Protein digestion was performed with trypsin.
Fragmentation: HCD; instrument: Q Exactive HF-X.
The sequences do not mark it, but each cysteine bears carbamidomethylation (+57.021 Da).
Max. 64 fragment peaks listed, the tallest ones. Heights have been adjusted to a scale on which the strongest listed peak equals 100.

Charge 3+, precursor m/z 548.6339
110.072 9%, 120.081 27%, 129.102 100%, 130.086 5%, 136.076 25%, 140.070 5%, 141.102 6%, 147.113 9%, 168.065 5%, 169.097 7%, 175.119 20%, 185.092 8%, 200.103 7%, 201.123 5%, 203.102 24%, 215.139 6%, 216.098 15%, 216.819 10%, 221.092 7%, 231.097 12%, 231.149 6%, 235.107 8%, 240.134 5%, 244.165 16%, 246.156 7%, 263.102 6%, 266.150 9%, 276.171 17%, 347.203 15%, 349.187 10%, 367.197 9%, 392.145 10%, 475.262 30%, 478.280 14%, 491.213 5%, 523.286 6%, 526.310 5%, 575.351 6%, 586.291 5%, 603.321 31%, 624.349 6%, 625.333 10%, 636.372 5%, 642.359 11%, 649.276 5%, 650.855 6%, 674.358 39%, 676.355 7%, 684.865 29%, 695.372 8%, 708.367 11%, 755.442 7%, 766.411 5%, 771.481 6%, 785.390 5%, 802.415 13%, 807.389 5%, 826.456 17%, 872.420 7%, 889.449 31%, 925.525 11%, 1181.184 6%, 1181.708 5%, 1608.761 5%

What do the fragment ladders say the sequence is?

The precursor's neutral mass is 1642.880 Da, given m/z 548.6339 and charge 3+.

y fragments, read from the C-terminus, starting with one water and one proton (19.018):
y1 175.119: +156.101 = R
y2 246.156: +71.037 = A
y3 347.203: +101.047 = T
y4 475.262: +128.059 = Q
y5 603.321: +128.059 = Q
y6 674.358: +71.037 = A
y7 802.415: +128.057 = Q
y8 889.449: +87.034 = S
Delta (MH+ - last y): 754.44 = a gap of unknown composition

Beginning at a proton (1.007), read the b ions from the N-terminus:
b2 276.171: +275.164 = possibly F + K
b? 642.359: +366.188 = a gap of unknown composition
b? 755.442: +113.083 = L/I

Combined: [275.164 Da][366.188 Da]LSQAQQTAR. These steps give only the mass of each gap. Read L as L or I.

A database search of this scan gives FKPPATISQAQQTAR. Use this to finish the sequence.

FK accounts for the 275.164 gap (calc. 275.163).
PPAT accounts for the 366.188 gap (calc. 366.190).
The peptide's calculated mass is 1642.879 Da.

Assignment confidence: confident
Explained peaks:
674.36	y6+
603.32	y5+
889.45	y8+
475.26	y4+
684.87	y13++
120.08	Imm-F
175.12	y1+
276.17	b2+
347.20	y3+
216.10	int. SQ
802.42	y7+
642.36	b6+
625.33	b6-NH3+
367.20	int. PPAT
266.15	int. PPA
676.36	y13-NH3++
200.10	int. QA
246.16	y2+
755.44	b7+
872.42	y8-NH3+
169.10	int. PA
624.35	b6-H2O+
141.10	int. PA-CO
215.14	int. TI
586.29	y5-NH3+
785.39	y7-NH3+
201.12	int. IS